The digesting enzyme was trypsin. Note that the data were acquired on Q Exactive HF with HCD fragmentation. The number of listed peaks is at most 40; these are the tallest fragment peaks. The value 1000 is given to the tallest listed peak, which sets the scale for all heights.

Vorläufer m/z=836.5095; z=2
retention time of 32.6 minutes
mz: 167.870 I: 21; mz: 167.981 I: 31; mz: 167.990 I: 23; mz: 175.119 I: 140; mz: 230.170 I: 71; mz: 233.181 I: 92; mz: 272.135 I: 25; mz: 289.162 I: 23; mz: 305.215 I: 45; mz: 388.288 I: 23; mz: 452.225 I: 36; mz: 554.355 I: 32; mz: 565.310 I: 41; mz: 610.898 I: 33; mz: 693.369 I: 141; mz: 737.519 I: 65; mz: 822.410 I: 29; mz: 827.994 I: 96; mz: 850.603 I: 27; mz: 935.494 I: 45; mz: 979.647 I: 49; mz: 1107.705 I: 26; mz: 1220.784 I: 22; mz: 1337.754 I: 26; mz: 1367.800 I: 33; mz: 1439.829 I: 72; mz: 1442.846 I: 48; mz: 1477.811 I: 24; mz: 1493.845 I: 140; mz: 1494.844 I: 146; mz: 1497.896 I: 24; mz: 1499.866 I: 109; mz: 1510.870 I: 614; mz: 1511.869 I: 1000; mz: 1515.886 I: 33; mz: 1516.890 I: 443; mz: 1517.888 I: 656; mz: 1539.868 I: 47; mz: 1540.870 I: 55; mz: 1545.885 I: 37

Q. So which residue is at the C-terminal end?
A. Arginine (R)

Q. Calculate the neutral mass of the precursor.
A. Taking the proton mass 1.00728 off the m/z and then multiplying by 2 gives 1671.004 Da.

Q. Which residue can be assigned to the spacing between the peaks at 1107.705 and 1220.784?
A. Spacing 113.079 -> leucine or isoleucine (L/I), residue mass 113.084.

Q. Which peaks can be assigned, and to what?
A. 693.369 [y_5] | 175.119 [y_1] | 827.994 [prec-NH3 2+] | 737.519 [b_1] | 979.647 [b_3] | 305.215 [intact tag] | 935.494 [y_7] | 565.310 [y_4] | 452.225 [y_3] | 610.898 [b_5 2+] | 554.355 [b_4 2+] | 822.410 [y_6] | 850.603 [b_2] | 1107.705 [b_4] | 272.135 [y_2-NH3] | 1497.896 [b_7] | 289.162 [y_2] | 1220.784 [b_5]

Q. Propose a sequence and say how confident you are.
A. [+304.2071]-K[+304.2071]LEQLYNR [0.99]